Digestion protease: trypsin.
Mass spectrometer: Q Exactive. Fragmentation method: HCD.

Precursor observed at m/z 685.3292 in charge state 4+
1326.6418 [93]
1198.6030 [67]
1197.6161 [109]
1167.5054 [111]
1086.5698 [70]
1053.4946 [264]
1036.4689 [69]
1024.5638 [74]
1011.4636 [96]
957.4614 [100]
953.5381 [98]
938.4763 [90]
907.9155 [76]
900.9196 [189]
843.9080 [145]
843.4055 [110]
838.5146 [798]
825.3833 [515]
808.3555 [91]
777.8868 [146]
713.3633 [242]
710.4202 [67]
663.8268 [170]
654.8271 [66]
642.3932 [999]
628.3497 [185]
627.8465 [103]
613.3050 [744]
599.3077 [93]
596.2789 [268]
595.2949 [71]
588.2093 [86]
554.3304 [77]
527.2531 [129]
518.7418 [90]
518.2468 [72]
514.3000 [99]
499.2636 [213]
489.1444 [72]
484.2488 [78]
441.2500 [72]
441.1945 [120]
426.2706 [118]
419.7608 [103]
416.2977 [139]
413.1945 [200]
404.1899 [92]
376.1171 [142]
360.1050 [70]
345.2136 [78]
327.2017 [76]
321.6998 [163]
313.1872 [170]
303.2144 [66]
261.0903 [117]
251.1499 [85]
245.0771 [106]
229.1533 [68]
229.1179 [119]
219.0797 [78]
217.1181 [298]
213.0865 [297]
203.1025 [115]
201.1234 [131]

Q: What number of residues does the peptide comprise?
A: Length: 23 residues.

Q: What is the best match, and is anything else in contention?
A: QRVDNPDLDMEVEDEDPVPEIRK
Confidence: firm, 99%

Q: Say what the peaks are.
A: [(201.1234, "int(DL-CO)"), (213.0865, "int(PD)"), (229.1179, "int(DL)"), (245.0771, "int(ED)"), (261.0903, "int(ME)"), (303.2144, "y(2)"), (313.1872, "y(5)-NH3^2+"), (321.6998, "y(5)^2+"), (360.1050, "int(DED)"), (376.1171, "int(DME)"), (404.1899, "b(7)-H2O^2+"), (413.1945, "b(7)^2+"), (416.2977, "y(3)"), (419.7608, "y(7)^2+"), (441.1945, "int(PDLD)"), (489.1444, "int(EDED)"), (499.2636, "b(4)"), (518.2468, "b(9)-H2O^2+"), (518.7418, "b(9)-NH3^2+"), (527.2531, "b(9)^2+"), (595.2949, "b(5)-H2O"), (596.2789, "b(5)-NH3"), (599.3077, "y(10)^2+"), (613.3050, "b(5)"), (642.3932, "y(5)"), (654.8271, "y(11)-H2O^2+"), (663.8268, "y(11)^2+"), (713.3633, "y(12)^2+"), (777.8868, "y(13)^2+"), (808.3555, "b(7)-NH3"), (825.3833, "b(7)"), (838.5146, "y(7)"), (843.4055, "y(14)^2+"), (843.9080, "y(14)^2+ isotope"), (900.9196, "y(15)^2+"), (938.4763, "b(8)"), (953.5381, "y(8)"), (957.4614, "y(16)^2+"), (1036.4689, "b(9)-NH3"), (1053.4946, "b(9)"), (1167.5054, "b(10)-NH3"), (1197.6161, "y(10)"), (1326.6418, "y(11)")]

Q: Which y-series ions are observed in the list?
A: y2, y3, y5, y7, y8, y10, y11, y12, y13, y14, y15 and y16.

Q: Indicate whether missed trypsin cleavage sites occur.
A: Total missed: 2 (after R2 and R22).

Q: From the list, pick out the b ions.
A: b4, b5, b7, b8 and b9.

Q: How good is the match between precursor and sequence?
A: Error +0.4 ppm vs. calculated m/z 685.3289.